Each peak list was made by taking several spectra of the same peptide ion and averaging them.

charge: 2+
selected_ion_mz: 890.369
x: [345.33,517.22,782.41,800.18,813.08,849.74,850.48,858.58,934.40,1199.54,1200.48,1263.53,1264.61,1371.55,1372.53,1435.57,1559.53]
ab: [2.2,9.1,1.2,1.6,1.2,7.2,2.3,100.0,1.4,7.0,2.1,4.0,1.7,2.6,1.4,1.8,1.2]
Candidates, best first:
* (+229.16)-DGDASC(+57.02)VM(+15.99)C(+57.02)SYNR 0.90
Modified residues: a TMT 6/10/11-plex tag on the N-terminus, carbamidomethylation on C6, oxidation on M8 and carbamidomethylation on C9; Theoretical neutral mass: 1778.7225 Da; Explained intensity: 14%; Bonds covered: 3 of 12; Residues whose order the peaks leave open: G2-D3, A4-V7, M8-R13
Fragment assignments:
| m/z | ion |
|---|---|
| 345.33 | b1 |
| 517.22 | b3 |
| 934.40 | b7 |
| 1263.53 | y10 |
| 1264.61 | y10 isotope |
| 1435.57 | y12 |

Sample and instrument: The sample is from Zea mays. Acquired with CID fragmentation. MS2 resolution: low (0.5 m/z tolerance).